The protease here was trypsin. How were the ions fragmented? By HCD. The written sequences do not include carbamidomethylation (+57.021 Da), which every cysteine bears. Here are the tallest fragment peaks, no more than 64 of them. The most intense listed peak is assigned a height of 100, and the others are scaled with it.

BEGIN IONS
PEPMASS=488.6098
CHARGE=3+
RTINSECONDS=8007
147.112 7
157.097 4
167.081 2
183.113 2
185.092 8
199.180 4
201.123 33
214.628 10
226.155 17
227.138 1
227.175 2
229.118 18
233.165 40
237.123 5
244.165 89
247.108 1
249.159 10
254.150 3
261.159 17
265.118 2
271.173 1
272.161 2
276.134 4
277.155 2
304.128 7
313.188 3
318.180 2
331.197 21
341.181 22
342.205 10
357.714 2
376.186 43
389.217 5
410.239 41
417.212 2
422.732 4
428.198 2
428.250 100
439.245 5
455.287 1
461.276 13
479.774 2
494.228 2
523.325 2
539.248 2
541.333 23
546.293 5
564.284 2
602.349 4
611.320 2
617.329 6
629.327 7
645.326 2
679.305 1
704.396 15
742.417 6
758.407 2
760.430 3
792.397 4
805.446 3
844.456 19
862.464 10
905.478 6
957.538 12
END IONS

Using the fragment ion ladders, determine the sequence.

The uncharged mass of the precursor at m/z 488.6098 (3+) is 1462.808 Da.

y series, read from the C-terminus, starting from water plus a proton (19.018):
y1 147.112: +128.094 = K
y2 244.165: +97.053 = P
y3 331.197: +87.032 = S
y4 428.250: +97.053 = P
y5 541.333: +113.083 = L/I
y6 704.396: +163.063 = Y
y7 805.446: +101.050 = T
y8 862.464: +57.018 = G
What remains between the final y ion and the whole peptide (MH+)? 601.35 = a gap, not read here

b ladder as read from the N-terminus, with a proton (1.007) as the base:
b2 261.159: +260.152 = possibly F + L/I (order not shown)
b3 376.186: +115.027 = D
b5 602.349: +226.163 = tentatively L/I + L/I

What the steps support is (260.152 Da)D(226.163 Da)GTYLPSPK; they leave the rest open. Read L as L or I.

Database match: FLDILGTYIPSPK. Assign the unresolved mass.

FL weighs 260.152, for the gap of 260.152.
IL weighs 226.168, for the gap of 226.163.
Calculated mass 1462.807 Da; observed 1462.808 Da.

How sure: 0.99
Interpreted peaks: 147.112 y1, 244.165 y2, 331.197 y3, 428.250 y4, 214.628 y4 2+, 541.333 y5, 271.173 y5 2+, 704.396 y6, 805.446 y7, 862.464 y8, 261.159 b2, 376.186 b3, 602.349 b5, 226.155 y2-H2O, 227.138 y2-NH3, 313.188 y3-H2O, 157.097 y3-H2O 2+, 410.239 y4-H2O, 523.325 y5-H2O, 844.456 y8-H2O, 422.732 y8-H2O 2+, 957.538 y9-H2O, 742.417 b7-H2O, 905.478 b8-H2O, 233.165 a2, 167.081 int. PS-H2O, 185.092 int. PS, 199.180 int. IL-CO, 201.123 int. LD-CO, 227.175 int. IL, 229.118 int. LD, 237.123 int. TY-CO, 247.108 int. TY-H2O, 249.159 int. YI-CO, 254.150 int. LGT-H2O, 265.118 int. TY, 272.161 int. LGT, 277.155 int. YI, 455.287 int. LDIL